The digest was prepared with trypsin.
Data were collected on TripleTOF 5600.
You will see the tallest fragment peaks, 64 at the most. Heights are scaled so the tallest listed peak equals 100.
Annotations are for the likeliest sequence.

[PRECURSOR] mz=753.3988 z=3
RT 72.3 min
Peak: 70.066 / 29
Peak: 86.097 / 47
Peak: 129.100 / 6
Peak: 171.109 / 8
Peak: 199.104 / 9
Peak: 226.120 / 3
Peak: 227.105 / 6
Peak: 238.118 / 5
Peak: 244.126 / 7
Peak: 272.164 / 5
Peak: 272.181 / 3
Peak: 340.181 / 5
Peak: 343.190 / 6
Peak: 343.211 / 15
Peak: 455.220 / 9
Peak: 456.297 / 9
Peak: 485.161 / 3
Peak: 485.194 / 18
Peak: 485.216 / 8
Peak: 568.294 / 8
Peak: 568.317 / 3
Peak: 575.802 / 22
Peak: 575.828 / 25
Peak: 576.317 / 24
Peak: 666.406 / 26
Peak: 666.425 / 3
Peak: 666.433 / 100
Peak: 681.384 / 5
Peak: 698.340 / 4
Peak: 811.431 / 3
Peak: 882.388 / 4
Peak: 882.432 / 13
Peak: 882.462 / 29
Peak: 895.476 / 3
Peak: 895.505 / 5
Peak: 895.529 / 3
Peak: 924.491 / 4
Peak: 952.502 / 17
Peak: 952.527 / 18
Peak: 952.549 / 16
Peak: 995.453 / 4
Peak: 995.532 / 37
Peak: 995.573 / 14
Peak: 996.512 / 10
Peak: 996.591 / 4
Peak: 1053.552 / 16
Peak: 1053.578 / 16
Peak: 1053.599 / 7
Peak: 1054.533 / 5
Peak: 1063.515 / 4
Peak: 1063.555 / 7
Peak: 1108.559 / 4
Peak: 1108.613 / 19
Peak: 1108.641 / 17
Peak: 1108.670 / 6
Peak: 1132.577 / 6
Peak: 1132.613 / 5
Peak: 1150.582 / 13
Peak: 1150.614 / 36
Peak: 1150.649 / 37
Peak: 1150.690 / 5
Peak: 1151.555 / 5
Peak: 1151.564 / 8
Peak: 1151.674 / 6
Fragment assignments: immonium P at 70.066 | immonium L/I at 86.097 | internal PE at 227.105 | internal DK at 244.126 | a3 at 272.164 | y3 at 343.211 | internal PEID at 455.220 | y4 at 456.297 | internal PEIDL at 568.294 | y12^2+ at 575.828 | y6 at 666.433 | internal PEIDLI at 681.384 | b8 at 882.462 | y9 at 895.505 | y10 at 952.527 | b9 at 995.532 | y11 at 1053.578 | b10 at 1108.613 | y12-18 at 1132.613 | y12 at 1150.614
Best candidate: ALDKPEIDLIPTGGGDPIIAPR
Certainty: 0.90
Other possibilities: none
Modifications: none
Calculated mass: 2257.2318 Da
Precursor error: -25.3 ppm
Explained intensity: 52%
Backbone bonds with an ion: 9 of 21
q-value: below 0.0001
Taxon: Limosilactobacillus reuteri
Order not shown by the fragments: A1-D8, G14-D16, P17-I18, A20-R22